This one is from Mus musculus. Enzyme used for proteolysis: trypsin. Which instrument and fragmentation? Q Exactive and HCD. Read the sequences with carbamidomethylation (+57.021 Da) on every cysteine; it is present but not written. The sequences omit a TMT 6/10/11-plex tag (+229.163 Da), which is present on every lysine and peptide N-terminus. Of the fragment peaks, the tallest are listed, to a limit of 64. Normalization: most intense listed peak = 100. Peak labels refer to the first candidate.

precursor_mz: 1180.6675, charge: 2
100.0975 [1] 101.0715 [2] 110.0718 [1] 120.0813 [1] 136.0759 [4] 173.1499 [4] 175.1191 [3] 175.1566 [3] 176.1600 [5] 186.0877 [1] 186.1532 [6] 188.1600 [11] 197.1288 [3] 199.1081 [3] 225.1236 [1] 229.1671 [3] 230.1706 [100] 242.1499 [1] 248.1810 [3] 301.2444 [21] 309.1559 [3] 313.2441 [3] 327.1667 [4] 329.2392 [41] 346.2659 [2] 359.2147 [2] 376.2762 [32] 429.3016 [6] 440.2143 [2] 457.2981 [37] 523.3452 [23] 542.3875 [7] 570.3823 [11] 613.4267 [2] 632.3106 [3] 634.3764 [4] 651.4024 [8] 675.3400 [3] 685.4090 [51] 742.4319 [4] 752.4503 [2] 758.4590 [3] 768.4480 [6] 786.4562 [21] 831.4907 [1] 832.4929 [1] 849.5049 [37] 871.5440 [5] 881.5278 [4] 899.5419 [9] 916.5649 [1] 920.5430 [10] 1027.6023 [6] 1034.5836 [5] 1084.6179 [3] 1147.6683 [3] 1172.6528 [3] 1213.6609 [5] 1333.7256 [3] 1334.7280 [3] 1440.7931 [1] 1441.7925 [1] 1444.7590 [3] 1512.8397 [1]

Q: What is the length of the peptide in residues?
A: Its length is 17 residues.

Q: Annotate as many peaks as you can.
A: 376.28 -> y1 +K, 523.35 -> y2 +F, 651.40 -> y3 +Q, 752.45 -> y4 +T, 849.50 -> y5 +P, 920.54 -> y6 +A, 1034.58 -> y7 +N, 1147.67 -> y8 +L, 1333.73 -> y10 +GE, 329.24 -> b1 +V, 457.30 -> b2 +Q, 570.38 -> b3 +L, 685.41 -> b4 +D, 786.46 -> b5 +T, 899.54 -> b6 +I, 1027.60 -> b7 +Q, 1084.62 -> b8 +G, 1213.66 -> b9 +E, 1440.79 -> b11 +LN, 634.38 -> y3-NH3, 831.49 -> y5-H2O, 1444.76 -> y11-NH3, 768.45 -> b5-H2O, 881.53 -> b6-H2O, 301.24 -> a1, 429.30 -> a2, 542.39 -> a3, 758.46 -> a5, 871.54 -> a6, 186.09 -> int QG, 199.11 -> int PT, 242.15 -> int QL, 309.16 -> int PTQ-H2O, 327.17 -> int PTQ, 101.07 -> immonium Q, 120.08 -> immonium F, 230.17 -> cleaved tag, 1334.73 -> y10 M+1, 1441.79 -> b11 M+1

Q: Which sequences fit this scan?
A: VQLDTIQGELNAPTQFK, 0.99

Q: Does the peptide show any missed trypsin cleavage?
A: There are none.

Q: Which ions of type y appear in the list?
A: y1, y2, y3, y4, y5, y6, y7, y8 and y10.